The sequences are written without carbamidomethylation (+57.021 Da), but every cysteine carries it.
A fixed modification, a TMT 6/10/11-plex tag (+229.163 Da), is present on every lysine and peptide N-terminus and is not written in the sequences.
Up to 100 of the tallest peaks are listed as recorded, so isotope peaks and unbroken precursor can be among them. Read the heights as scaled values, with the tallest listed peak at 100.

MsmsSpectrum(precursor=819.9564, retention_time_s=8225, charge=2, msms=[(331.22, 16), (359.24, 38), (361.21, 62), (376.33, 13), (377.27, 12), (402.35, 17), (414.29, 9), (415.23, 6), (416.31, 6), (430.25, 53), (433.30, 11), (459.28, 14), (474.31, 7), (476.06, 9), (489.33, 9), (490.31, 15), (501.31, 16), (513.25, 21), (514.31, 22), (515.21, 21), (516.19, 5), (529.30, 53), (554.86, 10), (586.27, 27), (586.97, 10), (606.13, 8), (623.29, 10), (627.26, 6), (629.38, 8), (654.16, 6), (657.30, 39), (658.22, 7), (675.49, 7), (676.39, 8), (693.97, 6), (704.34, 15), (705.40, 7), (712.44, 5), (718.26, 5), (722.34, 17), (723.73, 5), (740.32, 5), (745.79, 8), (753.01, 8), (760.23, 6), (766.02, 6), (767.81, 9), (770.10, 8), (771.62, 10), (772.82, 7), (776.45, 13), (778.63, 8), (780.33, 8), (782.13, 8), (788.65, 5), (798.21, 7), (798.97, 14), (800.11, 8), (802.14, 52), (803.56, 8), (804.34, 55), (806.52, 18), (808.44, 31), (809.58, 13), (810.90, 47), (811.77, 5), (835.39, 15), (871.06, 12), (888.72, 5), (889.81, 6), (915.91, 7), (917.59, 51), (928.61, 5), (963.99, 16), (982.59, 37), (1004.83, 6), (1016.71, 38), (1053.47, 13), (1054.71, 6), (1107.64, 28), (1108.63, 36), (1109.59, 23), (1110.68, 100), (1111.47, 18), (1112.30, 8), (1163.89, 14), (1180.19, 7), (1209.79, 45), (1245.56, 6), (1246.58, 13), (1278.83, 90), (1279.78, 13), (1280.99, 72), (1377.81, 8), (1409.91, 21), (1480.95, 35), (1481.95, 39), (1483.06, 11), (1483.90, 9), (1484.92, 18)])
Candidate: EAVGAFIVFDVSR
How sure: 99%
Modified residues: only the fixed ones
Chemical formula: C73[13C]4H120N17[15N]O21
Monoisotopic mass: 1637.8980 Da
Mass error: +0.2 ppm
Matched intensity: 54%
Backbone bonds with an ion: 11 of 12
Observed mass: 1637.898 Da
Fragment matches:
mz,ion
1110.68,y(10)
1278.83,b(10)
1280.99,y(12)
361.21,y(3)
804.34,b(6)
529.30,b(3)
430.25,b(2)
917.59,b(7)
810.90,precursor-18(2+)
1209.79,y(11)
657.30,b(5)
1016.71,b(8)
359.24,b(1)
982.59,y(8)
586.27,b(4)
722.34,y(6)
402.35,a(2)
331.22,a(1)
501.31,a(3)
704.34,y(6)-18
835.39,y(7)
459.28,y(4)-17
1163.89,b(9)
1053.47,y(9)
1279.78,b(10) iso1
623.29,y(5)
476.06,y(4)
1377.81,b(11)
629.38,a(5)
658.22,b(5) iso1

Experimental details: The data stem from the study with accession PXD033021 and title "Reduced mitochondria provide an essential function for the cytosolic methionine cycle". The sample derives from Paratrimastix pyriformis. Recorded for this sample: material: cells; tmt channels: differential centrifugation subcellular fractions (LOPIT). Enzymatic digestion was performed using trypsin. Acquisition: CID on Orbitrap Fusion. Fragment masses are of low resolution, good to about 0.5 m/z.